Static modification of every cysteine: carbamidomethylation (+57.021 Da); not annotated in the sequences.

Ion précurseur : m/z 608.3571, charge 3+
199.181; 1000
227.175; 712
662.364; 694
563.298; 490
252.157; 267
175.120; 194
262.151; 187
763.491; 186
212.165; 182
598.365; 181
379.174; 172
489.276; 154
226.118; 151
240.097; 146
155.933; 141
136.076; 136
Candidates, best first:
* LIILANGGPQALVQIM(+15.99)R (90%)
Mods: oxidation on M16
Elemental formula: C81H143N23O22S
Calculated monoisotopic mass: 1822.0499 Da
Precursor mass error: -0.2 ppm
Intensity explained: 69%
Cleavages seen: 4 of 16
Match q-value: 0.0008
From protein: Junction plakoglobin (JUP, P14923)
Residues: 304-320
Precursor neutral mass: 1822.049 Da
Order taken from the database: I3-L12, Q14-M16
Explained peaks: 175.120 -> y(1), 563.298 -> y(4), 662.364 -> y(5), 227.175 -> b(2), 598.365 -> y(5)-CH4SO, 199.181 -> a(2), 226.118 -> PQ internal

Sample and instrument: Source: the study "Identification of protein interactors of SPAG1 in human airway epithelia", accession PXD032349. Organism of origin: Homo sapiens. The peptides result from digestion with trypsin. The mass spectrometer used was Q Exactive HF, with HCD as the fragmentation method.